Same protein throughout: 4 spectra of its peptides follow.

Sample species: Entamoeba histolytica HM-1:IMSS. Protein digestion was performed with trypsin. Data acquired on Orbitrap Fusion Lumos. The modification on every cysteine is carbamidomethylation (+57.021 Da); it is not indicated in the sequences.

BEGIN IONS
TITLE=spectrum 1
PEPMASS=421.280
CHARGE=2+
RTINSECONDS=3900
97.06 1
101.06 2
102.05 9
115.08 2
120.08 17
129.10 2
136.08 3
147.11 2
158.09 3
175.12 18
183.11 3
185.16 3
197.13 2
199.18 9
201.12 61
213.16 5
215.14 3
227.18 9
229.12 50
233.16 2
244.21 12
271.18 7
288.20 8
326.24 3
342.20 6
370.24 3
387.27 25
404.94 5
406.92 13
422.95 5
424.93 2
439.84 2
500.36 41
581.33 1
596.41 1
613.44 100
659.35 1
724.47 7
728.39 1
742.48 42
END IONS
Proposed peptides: {"VELLVLR": 0.99}
Ion assignments: y1 (175.12), y2 (288.20), y3 (387.27), y4 (500.36), y5 (613.44), y6 (742.48), b2 (229.12), b3 (342.20), y1-NH3 (158.09), y2-NH3 (271.18), y3-NH3 (370.24), y5-NH3 (596.41), y6-H2O (724.47), a2 (201.12), internal-LV-CO (185.16), internal-LL-CO (199.18), internal-LV (213.16), internal-LL (227.18), internal-LLV (326.24), imm(E) (102.05)

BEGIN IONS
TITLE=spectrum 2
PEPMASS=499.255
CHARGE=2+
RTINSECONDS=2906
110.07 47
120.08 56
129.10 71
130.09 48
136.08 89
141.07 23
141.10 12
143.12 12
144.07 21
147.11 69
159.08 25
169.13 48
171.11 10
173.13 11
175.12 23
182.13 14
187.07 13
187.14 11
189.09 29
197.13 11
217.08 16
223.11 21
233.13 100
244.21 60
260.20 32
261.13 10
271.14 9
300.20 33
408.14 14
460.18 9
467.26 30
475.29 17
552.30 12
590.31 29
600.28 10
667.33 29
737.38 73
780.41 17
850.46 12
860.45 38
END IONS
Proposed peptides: {"M[Oxidation]IFDNTLK": 0.99}
Ion assignments: y1 (147.11), y2 (260.20), y4 (475.29), y5 (590.31), y6 (737.38), y7 (850.46), b2 (261.13), y1-H2O (129.10), y1-NH3 (130.09), b2-CH4SO (197.13), a2 (233.13), p-CH4SO++ (467.26), imm(F) (120.08)

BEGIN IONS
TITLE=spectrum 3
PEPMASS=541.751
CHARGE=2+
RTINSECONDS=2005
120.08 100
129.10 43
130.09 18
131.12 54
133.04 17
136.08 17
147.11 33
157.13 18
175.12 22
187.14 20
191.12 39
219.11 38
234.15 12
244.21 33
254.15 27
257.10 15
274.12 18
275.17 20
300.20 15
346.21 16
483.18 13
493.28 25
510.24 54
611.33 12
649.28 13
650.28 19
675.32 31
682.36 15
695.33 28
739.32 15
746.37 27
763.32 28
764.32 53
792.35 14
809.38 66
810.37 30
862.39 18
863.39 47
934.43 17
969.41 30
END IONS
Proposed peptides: {"LCNSDFAGAK": 0.99}
Ion assignments: y1 (147.11), y3 (275.17), y4 (346.21), y5 (493.28), y7 (695.33), y8 (809.38), y9 (969.41), b2 (274.12), y1-H2O (129.10), y1-NH3 (130.09), y8-NH3 (792.35), imm(F) (120.08), imm(C(cam)) (133.04)

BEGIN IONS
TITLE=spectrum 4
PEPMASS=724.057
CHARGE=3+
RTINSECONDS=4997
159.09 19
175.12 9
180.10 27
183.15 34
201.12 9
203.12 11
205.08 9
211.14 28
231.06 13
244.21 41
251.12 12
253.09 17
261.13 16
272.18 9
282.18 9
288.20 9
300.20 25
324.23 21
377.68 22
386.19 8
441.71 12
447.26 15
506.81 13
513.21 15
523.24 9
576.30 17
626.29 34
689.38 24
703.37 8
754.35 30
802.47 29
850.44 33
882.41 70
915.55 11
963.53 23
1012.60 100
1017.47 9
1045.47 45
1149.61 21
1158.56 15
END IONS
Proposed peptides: {"DHPYIQQYIPLLIETAQK": 0.99}
Ion assignments: y4 (447.26), y5 (576.30), y6 (689.38), y7 (802.47), y8 (915.55), y9 (1012.60), y9++ (506.81), b2 (253.09), b4 (513.21), b5 (626.29), b6 (754.35), b6++ (377.68), b7 (882.41), b7++ (441.71), b8 (1045.47), b8++ (523.24), b9 (1158.56), a8 (1017.47), internal-IP-CO (183.15), internal-IP (211.14), internal-IPL (324.23)

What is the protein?
PCI domain containing protein (EHI_174890, C4LZL4).

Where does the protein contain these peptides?
LCNSDFAGAK (237-246), DHPYIQQYIPLLIETAQK (330-347), VELLVLR (376-382), MIFDNTLK (383-390).

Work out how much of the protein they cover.
43 of 429 residues; coverage 10%.